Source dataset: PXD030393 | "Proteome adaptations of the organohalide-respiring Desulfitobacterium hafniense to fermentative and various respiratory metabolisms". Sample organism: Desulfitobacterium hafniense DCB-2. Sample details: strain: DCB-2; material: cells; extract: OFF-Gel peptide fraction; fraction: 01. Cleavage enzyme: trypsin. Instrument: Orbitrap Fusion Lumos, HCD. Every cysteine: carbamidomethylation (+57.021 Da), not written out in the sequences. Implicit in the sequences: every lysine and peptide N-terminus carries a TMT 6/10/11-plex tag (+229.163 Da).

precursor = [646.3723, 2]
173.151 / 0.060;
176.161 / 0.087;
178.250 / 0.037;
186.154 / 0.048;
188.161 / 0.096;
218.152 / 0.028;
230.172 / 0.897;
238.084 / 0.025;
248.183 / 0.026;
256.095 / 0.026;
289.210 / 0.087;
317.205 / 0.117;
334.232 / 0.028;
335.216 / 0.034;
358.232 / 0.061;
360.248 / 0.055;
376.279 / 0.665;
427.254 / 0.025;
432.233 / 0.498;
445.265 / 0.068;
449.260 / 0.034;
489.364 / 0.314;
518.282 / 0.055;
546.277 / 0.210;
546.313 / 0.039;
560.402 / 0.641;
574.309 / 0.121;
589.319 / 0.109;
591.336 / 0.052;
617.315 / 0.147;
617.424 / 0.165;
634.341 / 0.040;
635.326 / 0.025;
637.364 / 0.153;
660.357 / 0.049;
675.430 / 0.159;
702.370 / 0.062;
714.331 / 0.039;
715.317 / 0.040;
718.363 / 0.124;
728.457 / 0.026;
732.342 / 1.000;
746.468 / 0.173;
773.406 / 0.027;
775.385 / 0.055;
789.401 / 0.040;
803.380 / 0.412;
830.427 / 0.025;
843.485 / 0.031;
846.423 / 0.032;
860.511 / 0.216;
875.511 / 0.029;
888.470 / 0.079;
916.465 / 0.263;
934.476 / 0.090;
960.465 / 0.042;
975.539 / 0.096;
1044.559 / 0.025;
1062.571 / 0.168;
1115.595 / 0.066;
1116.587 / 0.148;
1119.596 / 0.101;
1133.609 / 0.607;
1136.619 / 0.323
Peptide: SDNADALK (near certain, 99%)
Modifications: only the fixed ones
Molecular formula: C49[13C]8H96N12[15N]2O19
Theoretical neutral mass: 1290.7185 Da
Precursor error: +8.9 ppm
Share of listed intensity explained: 67%
Bond coverage: 7 of 7
Protein: CO dehydrogenase/acetyl-CoA synthase delta subunit, TIM barrel (Dhaf_2796, B8FXA1)
Position in protein: 159-166
Neutral mass: 1290.730 Da
Residues the ladder does not order: none
Matched peaks:
m/z 376.28: y1
m/z 489.36: y2
m/z 560.40: y3
m/z 675.43: y4
m/z 746.47: y5
m/z 860.51: y6
m/z 975.54: y7
m/z 317.21: b1
m/z 432.23: b2
m/z 546.28: b3
m/z 617.32: b4
m/z 732.34: b5
m/z 803.38: b6
m/z 916.47: b7
m/z 728.46: y5-H2O
m/z 843.49: y6-NH3
m/z 714.33: b5-H2O
m/z 715.32: b5-NH3
m/z 289.21: a1
m/z 518.28: a3
m/z 589.32: a4
m/z 775.39: a6
m/z 888.47: a7
m/z 637.36: precursor-H2O^2
m/z 230.17: whole tag